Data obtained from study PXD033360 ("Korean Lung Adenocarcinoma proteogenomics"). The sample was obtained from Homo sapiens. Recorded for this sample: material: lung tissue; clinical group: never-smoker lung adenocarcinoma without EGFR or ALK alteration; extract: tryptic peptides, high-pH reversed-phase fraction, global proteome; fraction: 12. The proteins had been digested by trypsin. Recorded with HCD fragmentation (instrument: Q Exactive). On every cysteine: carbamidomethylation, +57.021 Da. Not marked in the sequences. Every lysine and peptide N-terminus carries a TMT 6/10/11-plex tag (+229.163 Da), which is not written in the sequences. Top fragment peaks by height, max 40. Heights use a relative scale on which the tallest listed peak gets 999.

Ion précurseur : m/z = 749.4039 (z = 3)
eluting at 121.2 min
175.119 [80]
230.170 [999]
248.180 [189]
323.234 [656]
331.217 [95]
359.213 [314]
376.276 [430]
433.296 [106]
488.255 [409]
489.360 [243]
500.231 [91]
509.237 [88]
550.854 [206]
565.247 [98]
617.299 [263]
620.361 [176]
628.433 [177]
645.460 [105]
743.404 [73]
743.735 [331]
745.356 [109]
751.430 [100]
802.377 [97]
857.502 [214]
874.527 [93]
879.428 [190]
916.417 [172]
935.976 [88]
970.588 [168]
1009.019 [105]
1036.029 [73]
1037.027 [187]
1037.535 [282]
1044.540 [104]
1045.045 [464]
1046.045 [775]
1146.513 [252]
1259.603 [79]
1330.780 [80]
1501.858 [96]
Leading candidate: EEEQGNTELINDRLK
How sure: confident
Modifications: only the fixed ones
Mass error: -2.5 ppm
Cleavages seen: 12 of 14
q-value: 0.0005
From protein: Myosin-9 (MYH9, P35579)
Location: 1739-1753
Organism: Homo sapiens
Cleavage: one end was not made by the enzyme
Residues the ladder does not order: T7-E8, N11-D12
Peak assignments:
- 230.170: cleaved tag
- 323.234: y3++
- 331.217: a1
- 359.213: b1
- 376.276: y1
- 488.255: b2
- 489.360: y2
- 550.854: y7++
- 617.299: b3
- 628.433: y3-NH3
- 645.460: y3
- 743.404: precursor-H2O+++
- 743.735: precursor-NH3+++
- 745.356: b4
- 751.430: y11++
- 802.377: b5
- 857.502: y5-NH3
- 874.527: y5
- 879.428: b13++
- 916.417: b6
- 935.976: b14++
- 970.588: y6-NH3
- 1146.513: b8
- 1259.603: b9
- 1330.780: y9
- 1501.858: y11